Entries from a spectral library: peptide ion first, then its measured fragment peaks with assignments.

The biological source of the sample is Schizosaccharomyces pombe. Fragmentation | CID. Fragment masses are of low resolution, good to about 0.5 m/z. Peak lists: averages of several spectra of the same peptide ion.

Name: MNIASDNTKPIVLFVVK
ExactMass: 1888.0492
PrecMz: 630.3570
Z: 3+
mz: [246.00, 288.10, 359.10, 385.20, 412.80, 455.40, 457.80, 466.90, 468.00, 469.10, 474.20, 485.10, 485.60, 486.20, 500.20, 515.80, 517.30, 522.20, 535.60, 536.20, 548.90, 567.30, 569.10, 572.60, 584.50, 585.20, 587.20, 594.30, 599.20, 601.20, 602.30, 608.80, 611.30, 612.20, 613.20, 614.30, 615.60, 617.60, 618.90, 620.10, 621.50, 687.10, 730.50, 731.00, 757.30, 766.10, 766.90, 771.40, 772.40, 773.40, 774.40, 784.30, 785.60, 822.70, 823.60, 847.40, 879.30, 880.00, 914.40, 915.50, 942.50, 943.40, 1070.30, 1071.50]
intensity: [13, 6, 10, 5, 6, 6, 9, 9, 7, 6, 6, 6, 10, 6, 5, 7, 5, 7, 10, 9, 6, 5, 17, 6, 7, 5, 8, 5, 5, 8, 5, 7, 35, 44, 13, 7, 7, 5, 10, 26, 22, 25, 41, 23, 5, 97, 31, 12, 22, 16, 5, 13, 6, 100, 15, 8, 19, 28, 12, 7, 8, 7, 8, 10]
assignment: ["y2 or b2", null, "b3", null, null, null, "y8^2+", null, null, null, "y4-18", null, null, null, "b5-17", null, "b5", null, null, null, null, null, null, null, null, null, null, null, null, null, null, null, null, null, null, null, null, null, null, null, null, "y12^2+", "y13^2+", null, null, "y14^2+", null, null, null, null, null, null, null, "y15^2+ or b15^2+", null, "b8", null, "y16^2+", "y8", "y8 isotope", null, null, null, null]
Assignment confidence: 99%